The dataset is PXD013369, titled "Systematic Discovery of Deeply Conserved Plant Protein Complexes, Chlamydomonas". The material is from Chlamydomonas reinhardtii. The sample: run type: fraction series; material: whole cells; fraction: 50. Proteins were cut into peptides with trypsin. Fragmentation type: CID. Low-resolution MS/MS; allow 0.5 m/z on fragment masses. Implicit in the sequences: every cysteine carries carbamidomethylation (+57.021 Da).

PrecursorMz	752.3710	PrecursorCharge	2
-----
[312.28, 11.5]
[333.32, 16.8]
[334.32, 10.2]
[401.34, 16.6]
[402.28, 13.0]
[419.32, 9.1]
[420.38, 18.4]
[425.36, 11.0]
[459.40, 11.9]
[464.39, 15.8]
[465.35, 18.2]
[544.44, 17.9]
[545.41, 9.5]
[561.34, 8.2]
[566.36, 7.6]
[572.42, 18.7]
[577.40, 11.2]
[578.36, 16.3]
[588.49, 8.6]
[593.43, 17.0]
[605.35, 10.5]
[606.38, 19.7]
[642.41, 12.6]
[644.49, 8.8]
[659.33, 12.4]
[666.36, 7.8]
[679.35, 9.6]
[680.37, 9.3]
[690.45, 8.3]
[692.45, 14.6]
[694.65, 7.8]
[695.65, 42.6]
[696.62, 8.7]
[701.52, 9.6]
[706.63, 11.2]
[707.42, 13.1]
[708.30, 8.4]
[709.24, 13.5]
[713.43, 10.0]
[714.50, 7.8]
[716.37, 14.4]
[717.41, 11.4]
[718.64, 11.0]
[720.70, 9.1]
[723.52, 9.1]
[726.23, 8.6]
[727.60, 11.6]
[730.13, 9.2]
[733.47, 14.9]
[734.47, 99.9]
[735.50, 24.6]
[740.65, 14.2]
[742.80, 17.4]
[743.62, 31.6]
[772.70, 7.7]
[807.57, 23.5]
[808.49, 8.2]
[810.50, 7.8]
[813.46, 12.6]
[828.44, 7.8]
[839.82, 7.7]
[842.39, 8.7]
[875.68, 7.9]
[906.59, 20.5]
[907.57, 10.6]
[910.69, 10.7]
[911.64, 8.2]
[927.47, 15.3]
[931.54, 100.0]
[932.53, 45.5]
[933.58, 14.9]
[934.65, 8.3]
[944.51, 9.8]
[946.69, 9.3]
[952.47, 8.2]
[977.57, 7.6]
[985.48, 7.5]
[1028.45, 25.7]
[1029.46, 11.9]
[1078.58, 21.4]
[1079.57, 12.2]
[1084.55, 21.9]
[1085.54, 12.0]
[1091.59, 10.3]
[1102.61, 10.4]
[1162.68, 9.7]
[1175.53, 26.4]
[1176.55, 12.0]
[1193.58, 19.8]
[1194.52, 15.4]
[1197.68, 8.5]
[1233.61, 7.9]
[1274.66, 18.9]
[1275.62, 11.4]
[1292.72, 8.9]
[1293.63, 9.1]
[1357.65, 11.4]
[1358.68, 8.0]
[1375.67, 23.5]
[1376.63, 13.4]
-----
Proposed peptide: KTVFTNFMDLCK
Certainty: near certain
Chemical formula: C67H106N16O19S2 | Calculated mass: 1502.7262 Da | Error: +0.9 ppm | Matched intensity: 23% | Backbone bonds with an ion: 10 of 11 | Protein match: Eukaryotic translation initiation factor 2 subunit beta (CHLRE_12g531550v5, A0A2K3D4U8) | Species: Chlamydomonas reinhardtii | Observed mass: 1502.727 Da | Residues whose order the peaks leave open: M8-D9
Explained peaks:
  420.38 y3
  666.36 y5
  813.46 y6
  927.47 y7
  464.39 y7++
  1028.45 y8
  1175.53 y9
  588.49 y9++
  1274.66 y10
  1375.67 y11
  577.40 b5
  1084.55 b9
  1197.68 b10
  1357.65 b11
  312.28 b3-NH3
  952.47 b8-NH3
  810.50 a7
  743.62 precursor-H2O++
  1029.46 y8 13C
  1085.54 b9 13C
  1176.55 y9 13C
  1275.62 y10 13C
  1376.63 y11 13C